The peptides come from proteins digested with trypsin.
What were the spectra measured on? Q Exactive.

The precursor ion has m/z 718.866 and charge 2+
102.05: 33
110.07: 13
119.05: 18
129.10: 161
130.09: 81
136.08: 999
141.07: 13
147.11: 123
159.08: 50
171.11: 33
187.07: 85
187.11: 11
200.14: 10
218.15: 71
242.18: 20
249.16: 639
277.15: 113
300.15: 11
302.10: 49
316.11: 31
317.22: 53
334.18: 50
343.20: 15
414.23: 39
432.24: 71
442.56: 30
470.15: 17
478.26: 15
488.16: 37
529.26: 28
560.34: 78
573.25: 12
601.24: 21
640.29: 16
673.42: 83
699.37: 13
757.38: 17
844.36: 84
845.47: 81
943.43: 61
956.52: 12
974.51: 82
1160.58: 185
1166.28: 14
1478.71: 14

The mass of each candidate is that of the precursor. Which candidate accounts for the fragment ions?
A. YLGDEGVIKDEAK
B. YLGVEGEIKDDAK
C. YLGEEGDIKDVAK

C, that is, YLGEEGDIKDVAK.

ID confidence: 0.99
Assigned peaks: 102.05 is imm(E), 129.10 is y1-H2O, 130.09 is y1-NH3, 136.08 is imm(Y), 147.11 is y1, 159.08 is internal GE-CO, 171.11 is internal LG, 187.07 is internal GE, 200.14 is y2-H2O, 218.15 is y2, 242.18 is internal IK, 249.16 is a2, 277.15 is b2, 300.15 is internal LGE, 302.10 is internal EGD, 316.11 is internal GEE, 317.22 is y3, 334.18 is b3, 343.20 is internal KDV, 414.23 is y4-H2O, 432.24 is y4, 560.34 is y5, 673.42 is y6, 845.47 is y8, 974.51 is y9, 1160.58 is y11